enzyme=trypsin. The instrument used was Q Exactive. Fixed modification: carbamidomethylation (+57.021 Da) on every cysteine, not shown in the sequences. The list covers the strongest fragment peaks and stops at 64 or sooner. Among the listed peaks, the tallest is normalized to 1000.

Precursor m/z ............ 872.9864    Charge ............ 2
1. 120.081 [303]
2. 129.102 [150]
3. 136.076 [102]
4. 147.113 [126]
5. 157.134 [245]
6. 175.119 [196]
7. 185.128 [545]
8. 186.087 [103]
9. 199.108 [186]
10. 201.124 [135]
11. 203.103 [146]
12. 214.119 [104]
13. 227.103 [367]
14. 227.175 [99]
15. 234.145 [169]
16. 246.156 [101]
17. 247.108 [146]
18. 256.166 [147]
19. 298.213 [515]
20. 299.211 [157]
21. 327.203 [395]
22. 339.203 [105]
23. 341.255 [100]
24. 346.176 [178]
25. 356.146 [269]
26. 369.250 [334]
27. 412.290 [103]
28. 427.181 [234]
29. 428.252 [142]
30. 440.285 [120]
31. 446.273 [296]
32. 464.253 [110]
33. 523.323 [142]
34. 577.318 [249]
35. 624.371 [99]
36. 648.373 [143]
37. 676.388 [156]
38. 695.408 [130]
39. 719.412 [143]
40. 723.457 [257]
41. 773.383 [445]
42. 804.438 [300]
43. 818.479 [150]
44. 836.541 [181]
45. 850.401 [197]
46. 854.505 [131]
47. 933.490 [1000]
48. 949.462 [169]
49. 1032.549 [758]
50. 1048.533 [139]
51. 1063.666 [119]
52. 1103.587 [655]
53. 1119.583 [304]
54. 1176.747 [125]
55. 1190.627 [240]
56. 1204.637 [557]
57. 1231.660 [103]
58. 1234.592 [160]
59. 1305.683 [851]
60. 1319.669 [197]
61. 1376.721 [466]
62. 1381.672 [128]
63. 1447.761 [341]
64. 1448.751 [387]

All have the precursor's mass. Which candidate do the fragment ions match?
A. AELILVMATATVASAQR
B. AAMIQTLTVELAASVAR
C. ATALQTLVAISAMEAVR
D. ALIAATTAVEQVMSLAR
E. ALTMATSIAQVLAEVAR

D.

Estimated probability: 99%
Explained peaks:
m/z 175.119: y1
m/z 246.156: y2
m/z 446.273: y4
m/z 577.318: y5
m/z 676.388: y6
m/z 804.438: y7
m/z 933.490: y8
m/z 1032.549: y9
m/z 1103.587: y10
m/z 1204.637: y11
m/z 1305.683: y12
m/z 1376.721: y13
m/z 1447.761: y14
m/z 185.128: b2
m/z 298.213: b3
m/z 369.250: b4
m/z 440.285: b5
m/z 523.323: b6-H2O
m/z 624.371: b7-H2O
m/z 695.408: b8-H2O
m/z 157.134: a2
m/z 341.255: a4
m/z 412.290: a5
m/z 201.124: SL internal
m/z 203.103: TT internal
m/z 227.175: LI internal
m/z 256.166: IAA internal